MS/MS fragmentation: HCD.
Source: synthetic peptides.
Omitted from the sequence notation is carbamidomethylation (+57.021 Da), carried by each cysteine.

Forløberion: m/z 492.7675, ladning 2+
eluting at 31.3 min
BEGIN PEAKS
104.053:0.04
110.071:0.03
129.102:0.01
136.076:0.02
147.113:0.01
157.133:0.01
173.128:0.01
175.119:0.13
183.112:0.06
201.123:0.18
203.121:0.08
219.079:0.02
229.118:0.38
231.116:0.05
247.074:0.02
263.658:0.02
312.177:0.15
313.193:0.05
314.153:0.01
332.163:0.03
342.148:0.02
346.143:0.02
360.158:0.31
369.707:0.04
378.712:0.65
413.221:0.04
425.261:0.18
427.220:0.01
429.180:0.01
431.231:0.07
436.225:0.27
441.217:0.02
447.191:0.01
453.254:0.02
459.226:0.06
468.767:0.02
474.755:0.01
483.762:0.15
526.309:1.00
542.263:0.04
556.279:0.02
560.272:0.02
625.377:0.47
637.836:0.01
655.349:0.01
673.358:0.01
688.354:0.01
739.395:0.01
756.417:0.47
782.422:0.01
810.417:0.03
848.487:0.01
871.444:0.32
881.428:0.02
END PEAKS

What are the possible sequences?
LDMVTLHR
Match probability: 0.99

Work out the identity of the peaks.
104.053 (immonium M) | 110.071 (immonium H) | 175.119 (y1+) | 201.123 (a2+) | 203.121 (internal MV-CO) | 219.079 (internal DM-CO) | 229.118 (b2+) | 231.116 (internal MV) | 247.074 (internal DM) | 263.658 (y4++) | 312.177 (y2+) | 313.193 (y5++) | 332.163 (a3+) | 342.148 (b3-H2O+) | 346.143 (internal DMV) | 360.158 (b3+) | 369.707 (y6-H2O++) | 378.712 (y6++) | 425.261 (y3+) | 427.220 (y7-H2O++) | 431.231 (a4+) | 436.225 (y7++) | 441.217 (b4-H2O+) | 447.191 (internal DMVT) | 459.226 (b4+) | 483.762 (p-H2O++) | 526.309 (y4+) | 542.263 (b5-H2O+) | 560.272 (b5+) | 625.377 (y5+) | 655.349 (b6-H2O+) | 673.358 (b6+) | 739.395 (y6-NH3+) | 756.417 (y6+) | 782.422 (a7+) | 810.417 (b7+) | 871.444 (y7+)

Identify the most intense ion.
The peak at m/z 526.309 is the ion y4+, which here means the last 4 residues (TLHR), charge 1+.

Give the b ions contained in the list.
b2, b3, b4, b5, b6 and b7.

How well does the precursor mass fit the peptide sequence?
Calculated m/z: 492.7684; error: -1.8 ppm.

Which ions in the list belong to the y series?
y1, y2, y3, y4, y5, y6 and y7.